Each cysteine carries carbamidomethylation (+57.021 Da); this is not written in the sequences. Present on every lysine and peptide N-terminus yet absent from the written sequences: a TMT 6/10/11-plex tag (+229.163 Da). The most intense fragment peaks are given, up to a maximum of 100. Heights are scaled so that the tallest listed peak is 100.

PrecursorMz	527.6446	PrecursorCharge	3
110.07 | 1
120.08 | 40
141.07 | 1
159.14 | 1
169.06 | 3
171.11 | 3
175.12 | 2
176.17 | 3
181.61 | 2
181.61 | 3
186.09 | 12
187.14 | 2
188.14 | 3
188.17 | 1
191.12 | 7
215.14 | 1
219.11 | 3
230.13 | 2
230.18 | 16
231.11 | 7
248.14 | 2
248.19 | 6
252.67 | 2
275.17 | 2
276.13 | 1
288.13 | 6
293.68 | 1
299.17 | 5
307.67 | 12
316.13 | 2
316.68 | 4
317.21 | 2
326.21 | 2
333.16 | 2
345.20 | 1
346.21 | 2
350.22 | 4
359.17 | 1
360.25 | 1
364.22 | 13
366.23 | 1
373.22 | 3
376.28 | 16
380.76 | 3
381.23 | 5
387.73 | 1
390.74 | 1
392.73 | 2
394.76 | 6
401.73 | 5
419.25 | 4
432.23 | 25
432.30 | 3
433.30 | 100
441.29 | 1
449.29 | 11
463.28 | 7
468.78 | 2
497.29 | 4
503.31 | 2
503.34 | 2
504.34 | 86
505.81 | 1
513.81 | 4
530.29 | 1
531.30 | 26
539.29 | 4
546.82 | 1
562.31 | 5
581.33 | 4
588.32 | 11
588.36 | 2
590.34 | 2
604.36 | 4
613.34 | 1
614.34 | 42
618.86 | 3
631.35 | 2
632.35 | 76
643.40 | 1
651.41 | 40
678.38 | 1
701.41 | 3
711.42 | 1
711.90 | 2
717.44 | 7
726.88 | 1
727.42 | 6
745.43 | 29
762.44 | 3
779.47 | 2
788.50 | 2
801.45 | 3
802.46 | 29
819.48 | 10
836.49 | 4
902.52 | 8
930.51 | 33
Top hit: SDVTLGQFAGK, 0.99
Formula: C65[13C]8H119N15[15N]2O21; Calculated mass: 1579.8976 Da; Precursor error: +9.1 ppm; Matched intensity: 69%; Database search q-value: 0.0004; From protein: Thiol peroxidase (tpx, P0A864); Location: 36-46; Protein's organism: Escherichia coli; Observed mass: 1579.912 Da; Cleavage: one end was not made by the enzyme; Stretches of unproven order: none
Identified fragments: 376.28 = y1, 433.30 = y2, 504.34 = y3, 252.67 = y3++, 651.41 = y4, 326.21 = y4++, 779.47 = y5, 836.49 = y6, 317.21 = b1, 432.23 = b2, 531.30 = b3, 632.35 = b4, 745.43 = b5, 802.46 = b6, 930.51 = b7, 762.44 = y5-NH3, 614.34 = b4-H2O, 727.42 = b5-H2O, 503.31 = a3, 604.36 = a4, 717.44 = a5, 902.52 = a7, 171.11 = int. LG, 120.08 = imm. F

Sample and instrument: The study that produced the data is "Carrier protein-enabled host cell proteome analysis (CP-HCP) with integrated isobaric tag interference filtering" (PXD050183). In terms of species, the sample is from Escherichia coli. The sample: strain: DH5-alpha; material: cell lysate digest; medium: LB broth. Proteolytic enzyme: trypsin. The fragmentation method was HCD, and the measurements were made on Orbitrap Fusion.